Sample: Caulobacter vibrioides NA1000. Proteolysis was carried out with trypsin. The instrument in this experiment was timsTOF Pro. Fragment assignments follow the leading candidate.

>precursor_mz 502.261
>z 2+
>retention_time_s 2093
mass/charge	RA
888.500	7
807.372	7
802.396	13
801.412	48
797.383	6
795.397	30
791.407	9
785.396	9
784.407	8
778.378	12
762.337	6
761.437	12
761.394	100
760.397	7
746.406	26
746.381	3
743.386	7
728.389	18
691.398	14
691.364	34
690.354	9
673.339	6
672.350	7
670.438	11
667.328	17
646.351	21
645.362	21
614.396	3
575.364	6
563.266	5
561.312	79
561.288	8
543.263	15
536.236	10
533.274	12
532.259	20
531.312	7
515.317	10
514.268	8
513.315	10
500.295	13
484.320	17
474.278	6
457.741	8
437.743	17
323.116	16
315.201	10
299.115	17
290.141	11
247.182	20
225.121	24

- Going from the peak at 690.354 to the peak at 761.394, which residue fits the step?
  A residue mass of 71.037, that of alanine (A), matches the observed gap of 71.040.

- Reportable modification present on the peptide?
  The answer is no.

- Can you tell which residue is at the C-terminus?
  R (arginine).

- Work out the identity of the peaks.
  y3 +WLR (474.278), y4 +S (561.312), y5 +E (690.354), y6 +A (761.394), y7++ +L (437.743), y5-H2O (672.350), y5-NH3 (673.339), y6-H2O (743.386), b2-H2O (225.121)

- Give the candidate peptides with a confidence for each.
  ELAESWLR (99%)

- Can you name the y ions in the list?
  y3, y4, y5, y6 and y7.

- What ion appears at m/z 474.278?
  m/z 474.278, ion y3, the last 3 residues (WLR), charge 1+.

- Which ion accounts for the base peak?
  The peak at m/z 761.394 comes from y6, that is, the last 6 residues (AESWLR), charge 1+.